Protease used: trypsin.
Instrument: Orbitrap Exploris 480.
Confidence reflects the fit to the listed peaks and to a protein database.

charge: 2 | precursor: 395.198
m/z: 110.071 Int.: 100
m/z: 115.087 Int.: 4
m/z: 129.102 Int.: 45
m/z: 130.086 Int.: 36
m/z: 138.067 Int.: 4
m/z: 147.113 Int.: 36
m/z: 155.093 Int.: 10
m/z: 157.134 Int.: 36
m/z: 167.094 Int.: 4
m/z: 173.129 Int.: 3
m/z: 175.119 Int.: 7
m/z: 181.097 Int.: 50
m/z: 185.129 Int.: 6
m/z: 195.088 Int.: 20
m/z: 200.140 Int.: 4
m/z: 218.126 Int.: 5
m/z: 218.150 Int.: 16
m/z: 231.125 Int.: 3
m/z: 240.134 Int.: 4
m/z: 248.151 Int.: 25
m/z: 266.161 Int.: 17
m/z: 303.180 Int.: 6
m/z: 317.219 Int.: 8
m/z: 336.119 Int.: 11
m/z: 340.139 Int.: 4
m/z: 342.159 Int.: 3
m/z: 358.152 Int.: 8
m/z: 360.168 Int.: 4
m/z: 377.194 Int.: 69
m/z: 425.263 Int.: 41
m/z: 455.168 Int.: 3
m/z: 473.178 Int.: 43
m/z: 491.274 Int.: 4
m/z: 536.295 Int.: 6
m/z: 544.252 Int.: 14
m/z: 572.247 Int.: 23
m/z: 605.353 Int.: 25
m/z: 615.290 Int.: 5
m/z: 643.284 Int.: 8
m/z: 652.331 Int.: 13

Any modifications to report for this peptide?
None.

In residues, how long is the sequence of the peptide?
Peptide length = 7 residues.

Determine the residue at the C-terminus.
Lysine, written K.

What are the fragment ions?
immonium H = 110.071; y1-H2O = 129.102; y1-NH3 = 130.086; y1 = 147.113; a2 = 167.094; b2 = 195.088; y2-H2O = 200.140; y2 = 218.150; y3 = 317.219; GYD internal = 336.119; b3-H2O = 340.139; b3 = 358.152; b4-H2O = 455.168; b4 = 473.178; a5 = 544.252; b5 = 572.247; a6 = 615.290; b6 = 643.284; y6 = 652.331

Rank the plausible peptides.
- HGYDVAK (99%)

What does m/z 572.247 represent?
The signal at m/z 572.247 corresponds to b5, namely the first 5 residues (HGYDV), charge 1+.

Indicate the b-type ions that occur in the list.
b2, b3, b4, b5 and b6.

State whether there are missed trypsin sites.
The peptide contains none.